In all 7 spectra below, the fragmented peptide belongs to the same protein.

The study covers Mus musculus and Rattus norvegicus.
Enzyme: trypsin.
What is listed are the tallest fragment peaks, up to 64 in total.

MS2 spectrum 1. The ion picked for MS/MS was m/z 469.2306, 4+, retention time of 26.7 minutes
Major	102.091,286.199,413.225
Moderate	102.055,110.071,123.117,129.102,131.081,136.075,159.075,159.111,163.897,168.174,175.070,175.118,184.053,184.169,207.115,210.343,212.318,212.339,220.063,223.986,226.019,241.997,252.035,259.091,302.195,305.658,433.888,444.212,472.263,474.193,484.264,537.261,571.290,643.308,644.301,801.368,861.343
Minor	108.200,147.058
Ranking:
1. DSDRIGKDSVETSATHR (almost certain, 99%)
Fragment ions: Imm-E (102.055); Imm-H (110.071); a2 (175.070); y1 (175.118); y3²⁺ (207.115); y3 (413.225); b8²⁺ (444.212); b4 (474.193); y4 (484.264); b10²⁺ (537.261); y5 (571.290); b12-H2O²⁺ (643.308); b6 (644.301); y7 (801.368)

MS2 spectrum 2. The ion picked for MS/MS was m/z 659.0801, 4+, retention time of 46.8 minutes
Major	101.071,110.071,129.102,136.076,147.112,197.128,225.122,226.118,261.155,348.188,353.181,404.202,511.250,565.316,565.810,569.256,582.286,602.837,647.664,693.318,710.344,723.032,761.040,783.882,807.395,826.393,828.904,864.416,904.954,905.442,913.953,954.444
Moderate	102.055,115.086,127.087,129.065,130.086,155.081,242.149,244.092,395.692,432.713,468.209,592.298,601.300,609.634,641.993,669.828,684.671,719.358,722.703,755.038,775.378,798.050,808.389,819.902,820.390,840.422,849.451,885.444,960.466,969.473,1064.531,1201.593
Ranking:
1. (pyro)-QLQDTKEQLEVHHSLGPQAYSNK (almost certain, 99%)
Fragment ions: Imm-Q (101.071); Imm-E (102.055); Imm-H (110.071); GP-CO internal (127.087); y1-H2O (129.102); y1-NH3 (130.086); Imm-Y (136.076); y1 (147.112); GP internal (155.081); a2 (197.128); b2 (225.122); PQ internal (226.118); LQ internal (242.149); QD internal (244.092); y2 (261.155); y3 (348.188); b3 (353.181); y7-NH3²⁺ (395.692); y7²⁺ (404.202); y8²⁺ (432.713); b4 (468.209); y4 (511.250); b5 (569.256); y5 (582.286); y11-H2O²⁺ (592.298); y11²⁺ (601.300); b16³⁺ (609.634); b17³⁺ (641.993); y12²⁺ (669.828); b18³⁺ (684.671); y6-NH3 (693.318); y6 (710.344); y13²⁺ (719.358); y19³⁺ (722.703); y19³⁺ isotope (723.032); y20³⁺ (761.040); y14-NH3²⁺ (775.378); y14²⁺ (783.882); y7 (807.395); b7-H2O (808.389); b14-H2O²⁺ (819.902); b14-NH3²⁺ (820.390); b7 (826.393); b14²⁺ (828.904); y15²⁺ (840.422); y8 (864.416); b15²⁺ (885.444); b16-H2O²⁺ (904.954); b16-NH3²⁺ (905.442); b16²⁺ (913.953); b8 (954.444); y9-NH3 (960.466); y10 (1064.531); y11 (1201.593)

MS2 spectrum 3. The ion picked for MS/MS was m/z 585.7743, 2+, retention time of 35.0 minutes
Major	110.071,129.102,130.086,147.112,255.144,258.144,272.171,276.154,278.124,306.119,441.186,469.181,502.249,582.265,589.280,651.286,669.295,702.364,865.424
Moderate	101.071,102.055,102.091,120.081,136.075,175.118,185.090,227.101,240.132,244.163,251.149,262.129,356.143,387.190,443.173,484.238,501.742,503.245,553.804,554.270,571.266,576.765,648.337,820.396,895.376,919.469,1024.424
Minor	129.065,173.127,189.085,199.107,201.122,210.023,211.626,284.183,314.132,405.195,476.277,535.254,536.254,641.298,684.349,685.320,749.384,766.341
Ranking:
1. (pyro)-QGHYLSPEEK (almost certain, 99%)
Fragment ions: Imm-Q (101.071); Imm-E (102.055); Imm-H (110.071); y1-H2O (129.102); y1-NH3 (130.086); Imm-Y (136.075); y1 (147.112); LS-CO internal (173.127); SP internal (185.090); PE-CO internal (199.107); LS internal (201.122); PE internal (227.101); y2-H2O (258.144); y2 (276.154); a3 (278.124); b3 (306.119); SPE internal (314.132); PEE internal (356.143); y3-H2O (387.190); y3 (405.195); a4 (441.186); SPEE internal (443.173); b4 (469.181); y4-H2O (484.238); y8²⁺ (501.742); y4 (502.249); y4 isotope (503.245); a5 (554.270); y5-H2O (571.266); parent-H2O²⁺ (576.765); b5 (582.265); y5 (589.280); a6 (641.298); b6-H2O (651.286); b6 (669.295); y6-H2O (684.349); y6 (702.364); b7 (766.341); y7 (865.424); b9 (1024.424)

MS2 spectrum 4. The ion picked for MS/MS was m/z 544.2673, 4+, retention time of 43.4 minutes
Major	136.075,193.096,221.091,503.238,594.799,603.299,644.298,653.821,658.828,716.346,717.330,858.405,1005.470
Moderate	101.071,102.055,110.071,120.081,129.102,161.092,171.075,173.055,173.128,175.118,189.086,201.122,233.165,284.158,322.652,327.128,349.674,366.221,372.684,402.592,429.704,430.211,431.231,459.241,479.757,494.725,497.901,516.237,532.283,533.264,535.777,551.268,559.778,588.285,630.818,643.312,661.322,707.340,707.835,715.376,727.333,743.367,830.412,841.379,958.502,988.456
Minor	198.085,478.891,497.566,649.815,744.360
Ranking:
1. TREEQVDGATEKLEEFHR (almost certain, 99%)
Fragment ions: Imm-Q (101.071); Imm-E (102.055); Imm-H (110.071); Imm-F (120.081); y1 (175.118); b5²⁺ (322.652); b7²⁺ (429.704); b7²⁺ isotope (430.211); y3 (459.241); y7²⁺ (479.757); b4 (516.237); y4 (588.285); y9²⁺ (594.799); b5 (644.298); y11-H2O²⁺ (649.815); y11²⁺ (658.828); y12-H2O²⁺ (707.340); y12-NH3²⁺ (707.835); a6 (715.376); y12²⁺ (716.346); y5 (717.330); b6 (743.367); b6 isotope (744.360); y6 (830.412); b7-NH3 (841.379); b7 (858.405); y7 (958.502)

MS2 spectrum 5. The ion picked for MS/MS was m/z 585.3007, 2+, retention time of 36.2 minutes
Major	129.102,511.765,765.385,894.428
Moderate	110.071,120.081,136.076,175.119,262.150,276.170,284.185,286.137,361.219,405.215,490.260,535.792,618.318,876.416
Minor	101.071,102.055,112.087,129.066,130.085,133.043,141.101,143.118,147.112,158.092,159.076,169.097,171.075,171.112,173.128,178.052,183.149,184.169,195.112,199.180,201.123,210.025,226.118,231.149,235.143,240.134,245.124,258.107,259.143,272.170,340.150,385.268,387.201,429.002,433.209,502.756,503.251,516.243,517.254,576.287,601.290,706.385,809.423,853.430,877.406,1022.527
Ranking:
1. FKEFQEVSR (almost certain, 99%)
Fragment ions: Imm-Q (101.071); Imm-E (102.055); Imm-R-NH3 (112.087); Imm-F (120.081); y1-NH3 (158.092); y1 (175.119); y2-NH3 (245.124); QE internal (258.107); b2-NH3 (259.143); y2 (262.150); b2 (276.170); y3 (361.219); b3-H2O (387.201); b3 (405.215); y4 (490.260); y8-H2O²⁺ (502.756); y8-NH3²⁺ (503.251); y8²⁺ (511.765); y5-NH3 (601.290); y5 (618.318); y6 (765.385); y7-H2O (876.416); y7-NH3 (877.406); y7 (894.428); y8 (1022.527)

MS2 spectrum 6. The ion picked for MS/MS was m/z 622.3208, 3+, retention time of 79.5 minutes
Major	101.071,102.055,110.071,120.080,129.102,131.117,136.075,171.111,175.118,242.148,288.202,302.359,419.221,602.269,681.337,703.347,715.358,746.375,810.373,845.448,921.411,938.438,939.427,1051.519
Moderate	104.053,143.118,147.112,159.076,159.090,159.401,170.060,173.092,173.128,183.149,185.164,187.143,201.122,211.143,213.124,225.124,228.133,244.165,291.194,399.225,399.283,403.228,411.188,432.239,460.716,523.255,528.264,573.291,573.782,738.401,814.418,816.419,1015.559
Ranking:
1. IQSSADLVIQEFMDLR (almost certain, 99%)
Fragment ions: Imm-Q (101.071); Imm-E (102.055); Imm-M (104.053); Imm-F (120.080); SA internal (159.076); y1 (175.118); b2-NH3 (225.124); b2 (242.148); y2 (288.202); ADLV internal (399.225); y3 (403.228); y7-H2O²⁺ (460.716); b6 (602.269); y5 (681.337); b7 (715.358); y6 (810.373); b8 (814.418); y7-NH3 (921.411); y7 (938.438); y7 isotope (939.427); y8 (1051.519)

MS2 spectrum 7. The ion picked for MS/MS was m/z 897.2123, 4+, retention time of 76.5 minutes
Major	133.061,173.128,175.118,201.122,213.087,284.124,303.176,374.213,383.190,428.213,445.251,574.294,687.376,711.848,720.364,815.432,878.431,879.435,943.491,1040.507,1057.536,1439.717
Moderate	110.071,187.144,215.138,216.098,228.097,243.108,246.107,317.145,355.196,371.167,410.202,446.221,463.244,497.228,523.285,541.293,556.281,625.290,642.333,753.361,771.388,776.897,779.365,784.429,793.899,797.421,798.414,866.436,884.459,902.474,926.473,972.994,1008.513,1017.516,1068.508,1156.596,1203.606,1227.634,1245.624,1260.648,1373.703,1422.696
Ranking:
1. SLSGTLTELDDKLSSGLTSGALPDAVNQQLEAAQR (almost certain, 99%)
Fragment ions: a2 (173.128); y1 (175.118); TL-CO internal (187.144); b2 (201.122); PD internal (213.087); TL internal (215.138); SGA internal (216.098); SGT-H2O internal (228.097); NQ internal (243.108); SGT internal (246.107); PDA internal (284.124); y2 (303.176); TSGA internal (317.145); NQQ internal (371.167); y3 (374.213); PDAV internal (383.190); b5-H2O (428.213); y4 (445.251); b5 (446.221); y8-H2O²⁺ (463.244); PDAVN internal (497.228); b6-H2O (541.293); y5-H2O (556.281); y5 (574.294); PDAVNQ internal (625.290); b7-H2O (642.333); y6 (687.376); y13-NH3²⁺ (711.848); y13²⁺ (720.364); b8-H2O (771.388); y14²⁺ (776.897); b16-H2O²⁺ (793.899); y7-H2O (797.421); y7-NH3 (798.414); y7 (815.432); y17²⁺ (884.459); b9 (902.474); y8-NH3 (926.473); y8 (943.491); b20-H2O²⁺ (972.994); b21-H2O²⁺ (1008.513); b10 (1017.516); y9-NH3 (1040.507); y9 (1057.536); y10 (1156.596); y11 (1227.634); b13 (1373.703); y13-NH3 (1422.696); y13 (1439.717)

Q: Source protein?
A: Dystonin (Dst, Q91ZU6, Mus musculus).